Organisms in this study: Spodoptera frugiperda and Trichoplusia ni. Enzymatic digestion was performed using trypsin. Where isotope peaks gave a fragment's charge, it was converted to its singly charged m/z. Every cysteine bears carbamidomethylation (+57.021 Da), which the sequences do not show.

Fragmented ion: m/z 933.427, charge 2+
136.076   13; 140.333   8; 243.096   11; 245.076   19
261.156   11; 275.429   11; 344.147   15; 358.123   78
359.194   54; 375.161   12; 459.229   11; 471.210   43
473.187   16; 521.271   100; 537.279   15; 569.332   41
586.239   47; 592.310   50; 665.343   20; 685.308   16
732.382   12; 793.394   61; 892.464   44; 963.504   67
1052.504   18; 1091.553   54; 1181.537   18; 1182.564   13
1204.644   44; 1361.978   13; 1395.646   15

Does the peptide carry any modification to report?
Yes, report acetylation on the N-terminus and oxidation on M9.

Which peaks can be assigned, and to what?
{"imm Y": 136.076, "b2": 243.096, "internal-ED": 245.076, "y2": 261.156, "internal-DLD": 344.147, "b3": 358.123, "b4": 471.210, "internal-EDLD": 473.187, "y4": 521.271, "b5": 586.239, "y5": 592.310, "b6": 685.308, "y9": 1052.504, "y10": 1181.537, "y12": 1395.646}

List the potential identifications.
* [+42.0106]-AEDLDVEAM[+15.9949]LEAPYNK, very strong

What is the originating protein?
RNA-binding protein 39 (LOC113501455, A0A7E5WDA1, Trichoplusia ni), residues 2 to 17.